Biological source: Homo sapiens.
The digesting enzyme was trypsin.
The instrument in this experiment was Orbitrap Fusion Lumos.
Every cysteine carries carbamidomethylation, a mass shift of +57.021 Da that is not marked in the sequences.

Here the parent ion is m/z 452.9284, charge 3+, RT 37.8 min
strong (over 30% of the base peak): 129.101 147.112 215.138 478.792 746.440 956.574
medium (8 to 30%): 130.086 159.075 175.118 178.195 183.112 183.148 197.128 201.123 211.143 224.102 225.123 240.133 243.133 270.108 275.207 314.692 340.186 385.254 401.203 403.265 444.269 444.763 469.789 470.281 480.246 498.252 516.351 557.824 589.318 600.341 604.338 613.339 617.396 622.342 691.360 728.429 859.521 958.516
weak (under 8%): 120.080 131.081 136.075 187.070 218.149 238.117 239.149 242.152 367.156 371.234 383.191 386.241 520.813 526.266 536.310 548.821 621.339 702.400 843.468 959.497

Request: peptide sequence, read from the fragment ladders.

For precursor m/z 452.9284 and charge 3+: neutral mass 1355.763 Da.

y series from the C-terminal end, starting value H2O + H+ (19.018):
y1 147.112: +128.094 = K
y2 275.207: +128.095 = K
y3 403.265: +128.058 = Q
y4 516.351: +113.086 = L/I
y5 617.396: +101.045 = T
y6 746.440: +129.044 = E
y7 859.521: +113.081 = L/I
y8 956.574: +97.053 = P
Intact peptide (MH+) less the final y ion: 400.20 = a gap, left open

b ions, from the N-terminus, starting at a proton (1.007):
b2 243.133: +242.126 = perhaps E + L/I, or K + N (order unknown)
b4 401.203: +158.070 = perhaps A + S, or G + T (order unknown)
b5 498.252: +97.049 = P

The steps fix {242.126}{158.070}PLETLQKK, where a mass stands for residues that they leave open. I and L are not distinguished.

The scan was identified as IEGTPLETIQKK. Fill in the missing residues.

242.126 Da is IE, whose residues add up to 242.127.
158.070 Da is GT, whose residues add up to 158.069.
The peptide's calculated mass is 1355.766 Da.

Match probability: 99%
Assigned peaks:
478.792: y8 2+
956.574: y8
746.440: y6
215.138: a2
129.101: y1-H2O
147.112: y1
617.396: y5
183.148: int. PL-CO
243.133: b2
859.521: y7
211.143: int. PL
130.086: y1-NH3
275.207: y2
403.265: y3
728.429: y6-H2O
469.789: y8-H2O 2+
340.186: int. PLE
159.075: int. GT
401.203: b4
622.342: y11 2+
385.254: y3-H2O
613.339: y11-H2O 2+
225.123: b2-H2O
470.281: y8-NH3 2+
516.351: y4
498.252: b5
480.246: b5-H2O
557.824: y10 2+
187.070: int. EG
131.081: int. GT-CO
386.241: y3-NH3
548.821: y10-H2O 2+
383.191: b4-H2O